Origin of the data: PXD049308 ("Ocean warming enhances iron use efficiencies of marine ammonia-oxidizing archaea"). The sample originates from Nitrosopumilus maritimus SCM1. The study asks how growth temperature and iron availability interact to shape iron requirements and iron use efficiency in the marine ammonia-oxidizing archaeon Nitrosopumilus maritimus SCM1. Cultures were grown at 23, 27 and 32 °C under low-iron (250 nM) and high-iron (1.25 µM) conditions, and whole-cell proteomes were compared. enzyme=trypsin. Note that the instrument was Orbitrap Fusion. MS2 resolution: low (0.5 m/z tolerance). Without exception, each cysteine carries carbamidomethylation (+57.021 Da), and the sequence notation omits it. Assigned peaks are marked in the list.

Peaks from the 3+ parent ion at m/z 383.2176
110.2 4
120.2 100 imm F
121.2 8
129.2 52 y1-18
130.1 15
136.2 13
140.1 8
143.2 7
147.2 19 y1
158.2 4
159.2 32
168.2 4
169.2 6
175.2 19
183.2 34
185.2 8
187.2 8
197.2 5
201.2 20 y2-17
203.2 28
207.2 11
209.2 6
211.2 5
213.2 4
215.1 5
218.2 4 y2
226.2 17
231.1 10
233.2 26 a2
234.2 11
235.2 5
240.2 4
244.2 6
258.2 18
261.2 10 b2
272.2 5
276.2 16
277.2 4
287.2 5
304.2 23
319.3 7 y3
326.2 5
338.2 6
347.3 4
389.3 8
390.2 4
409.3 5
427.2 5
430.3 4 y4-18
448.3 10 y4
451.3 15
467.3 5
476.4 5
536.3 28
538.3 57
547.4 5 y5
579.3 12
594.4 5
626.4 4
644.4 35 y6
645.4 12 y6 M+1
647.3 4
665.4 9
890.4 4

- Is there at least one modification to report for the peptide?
  No, there is none to report.

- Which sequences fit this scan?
  1. FLDKPVETAK (0.99)

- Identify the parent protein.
  Nitroreductase (Nmar_0709, A9A4B6), residues 62 to 71.